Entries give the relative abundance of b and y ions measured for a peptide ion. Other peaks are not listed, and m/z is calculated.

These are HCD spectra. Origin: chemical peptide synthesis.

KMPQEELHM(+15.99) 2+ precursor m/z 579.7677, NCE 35
166.053	288	y1
260.143	250	b2
303.112	442	y2
416.196	154	y3
450.200	999	y7(2+)
497.245	58	b8(2+)
515.720	77	y8(2+)
545.239	77	y4
674.281	154	y5
802.340	77	y6
856.423	77	b7
899.393	634	y7
993.482	19	b8
1030.433	38	y8

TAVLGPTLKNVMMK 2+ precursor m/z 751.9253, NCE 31
147.113	380	y1
173.092	669	b2
272.160	959	b3
278.153	280	y2
385.245	50	b4
409.194	130	y3
442.266	100	b5
531.296	320	y9(2+)
559.807	619	y10(2+)
616.349	669	y11(2+)
622.305	180	y5
665.883	440	y12(2+)
701.401	90	y13(2+)
750.400	120	y6
863.484	50	y7
964.532	90	y8
1061.585	699	y9
1094.657	120	b11
1118.606	999	y10
1225.697	120	b12
1231.690	380	y11

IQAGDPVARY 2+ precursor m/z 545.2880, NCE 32
242.150	599	b2
303.174	140	y5(2+)
313.187	90	b3
338.182	30	y2
409.219	80	y3
485.235	20	b5
488.746	20	y9(2+)
508.288	20	y4
605.341	999	y5
720.367	30	y6
777.389	160	y7
848.426	629	y8
976.485	50	y9

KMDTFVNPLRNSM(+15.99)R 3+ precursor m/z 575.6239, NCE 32
175.119	145	y1
260.143	109	b2
375.170	109	b3
445.237	55	y7(2+)
502.259	36	y8(2+)
523.229	18	y4
551.793	127	y9(2+)
625.327	182	y10(2+)
675.851	527	y11(2+)
702.359	418	b12(2+)
722.354	36	b6
733.364	981	y12(2+)
798.885	999	y13(2+)
836.397	36	b7

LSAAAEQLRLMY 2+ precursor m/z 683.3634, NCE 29
182.081	371	y1
201.123	453	b2
272.160	381	b3
313.122	278	y2
343.198	309	b4
414.235	185	b5
426.206	51	y3
470.764	556	b9(2+)
512.268	21	y8(2+)
527.306	227	b10(2+)
543.277	62	b6
547.787	10	y9(2+)
582.307	474	y4
583.305	93	y10(2+)
592.826	21	b11(2+)
626.821	21	y11(2+)
671.336	62	b7
695.391	402	y5
784.420	21	b8
823.449	515	y6
940.521	350	b9
952.492	803	y7
1023.529	999	y8
1053.605	319	b10
1094.566	546	y9
1165.603	433	y10
1184.646	103	b11
1252.635	299	y11

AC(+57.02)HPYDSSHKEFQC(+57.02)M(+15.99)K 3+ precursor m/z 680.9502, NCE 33
147.113	82	y1
232.075	200	b2
294.148	106	y2
369.134	881	b3
454.179	129	y3
493.725	82	y7(2+)
528.204	12	b9(2+)
562.255	71	y8(2+)
582.237	71	y4
592.251	141	b10(2+)
605.771	24	y9(2+)
649.287	165	y10(2+)
656.772	71	b11(2+)
706.800	94	y11(2+)
729.306	153	y5
730.307	71	b12(2+)
744.277	129	b6
788.332	141	y12(2+)
794.336	282	b13(2+)
836.858	999	y13(2+)
858.348	259	y6
905.388	165	y14(2+)
986.443	129	y7
1055.400	24	b9
1123.502	24	y8
1210.534	24	y9
1297.566	12	y10
1412.593	24	y11

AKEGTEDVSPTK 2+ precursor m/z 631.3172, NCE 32
147.113	200	y1
200.139	589	b2
248.160	110	y2
329.182	320	b3
345.213	719	y3
386.203	40	b4
432.245	480	y4
487.251	40	b5
531.314	210	y5
595.799	380	y11(2+)
616.294	50	b6
646.341	150	y6
731.321	120	b7
775.383	160	y7
830.389	110	b8
876.431	110	y8
917.421	200	b9
933.452	679	y9
1062.495	999	y10
1115.521	60	b11

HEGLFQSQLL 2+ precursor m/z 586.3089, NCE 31
132.102	180	y1
245.186	390	y2
267.109	90	b2
292.645	60	b5(2+)
324.130	40	b3
356.674	270	b6(2+)
400.190	140	b7(2+)
437.214	400	b4
520.762	70	b9(2+)
584.283	619	b5
712.341	559	b6
799.373	170	b7
927.432	999	b8
1040.516	130	b9

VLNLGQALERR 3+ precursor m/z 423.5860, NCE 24
213.160	70	b2
327.203	20	b3
331.220	20	y2
415.236	110	y7(2+)
471.778	100	y8(2+)
528.799	999	y9(2+)
585.341	310	y10(2+)

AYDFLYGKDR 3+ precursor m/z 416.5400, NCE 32
175.119	257	y1
235.108	785	b2
290.146	57	y2
319.666	143	y5(2+)
350.135	29	b3
376.208	143	y6(2+)
418.241	43	y3
449.743	100	y7(2+)
475.262	642	y4
507.256	114	y8(2+)
588.788	29	y9(2+)
638.326	999	y5
751.410	357	y6
898.478	71	y7
1013.505	43	y8

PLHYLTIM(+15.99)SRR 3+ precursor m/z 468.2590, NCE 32
166.114	21	y2(2+)
175.119	479	y1
211.144	208	b2
348.203	229	b3
390.213	83	y6(2+)
418.252	125	y3
446.755	375	y7(2+)
511.266	62	b4
528.287	999	y8(2+)
536.778	21	b9(2+)
596.816	832	y9(2+)
653.358	250	y10(2+)
779.419	42	y6
892.503	21	y7

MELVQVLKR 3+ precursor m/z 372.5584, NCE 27
175.119	280	y1
208.653	30	y3(2+)
258.187	20	y4(2+)
261.090	260	b2
303.214	210	y2
322.216	270	y5(2+)
371.750	569	y6(2+)
374.174	70	b3
416.298	519	y3
428.292	539	y7(2+)
473.243	30	b4
492.814	440	y8(2+)
515.366	639	y4
643.425	999	y5
742.493	350	y6